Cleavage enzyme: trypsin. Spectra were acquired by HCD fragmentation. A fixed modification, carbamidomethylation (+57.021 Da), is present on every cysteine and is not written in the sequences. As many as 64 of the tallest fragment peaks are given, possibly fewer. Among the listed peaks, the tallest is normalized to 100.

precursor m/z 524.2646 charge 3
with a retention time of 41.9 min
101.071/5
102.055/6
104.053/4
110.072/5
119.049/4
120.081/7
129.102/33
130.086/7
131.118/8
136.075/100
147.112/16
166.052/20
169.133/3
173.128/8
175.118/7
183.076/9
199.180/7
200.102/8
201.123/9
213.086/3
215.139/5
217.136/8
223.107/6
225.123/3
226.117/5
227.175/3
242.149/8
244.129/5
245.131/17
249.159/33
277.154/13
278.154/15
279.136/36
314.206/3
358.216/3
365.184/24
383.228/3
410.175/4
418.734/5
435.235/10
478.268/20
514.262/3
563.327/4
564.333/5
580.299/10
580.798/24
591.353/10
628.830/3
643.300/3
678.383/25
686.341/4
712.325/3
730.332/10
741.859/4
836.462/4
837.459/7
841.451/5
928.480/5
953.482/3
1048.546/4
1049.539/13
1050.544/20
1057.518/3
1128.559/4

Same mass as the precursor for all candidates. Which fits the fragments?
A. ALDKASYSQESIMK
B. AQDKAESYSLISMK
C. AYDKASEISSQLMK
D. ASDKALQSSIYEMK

B
Per candidate, the matched b and y ions number 3 for A, 16 for B, 2 for C and 2 for D.

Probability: 99%
Peak identities:
- Q immonium, 101.071
- E immonium, 102.055
- M immonium, 104.053
- y1-H2O, 129.102
- y1-NH3, 130.086
- Y immonium, 136.075
- y1, 147.112
- SL-CO internal, 173.128
- b2-NH3, 183.076
- LI-CO internal, 199.180
- b2, 200.102
- SL internal, 201.123
- LI internal, 227.175
- DK internal, 244.129
- y2, 278.154
- SLI internal, 314.206
- y3, 365.184
- y4, 478.268
- b5, 514.262
- y5, 591.353
- y11 2+, 628.830
- b6, 643.300
- y6, 678.383
- y12 2+, 686.341
- b7-H2O, 712.325
- b7, 730.332
- y13-NH3 2+, 741.859
- y7, 841.451
- y8, 928.480
- y9, 1057.518
- y10, 1128.559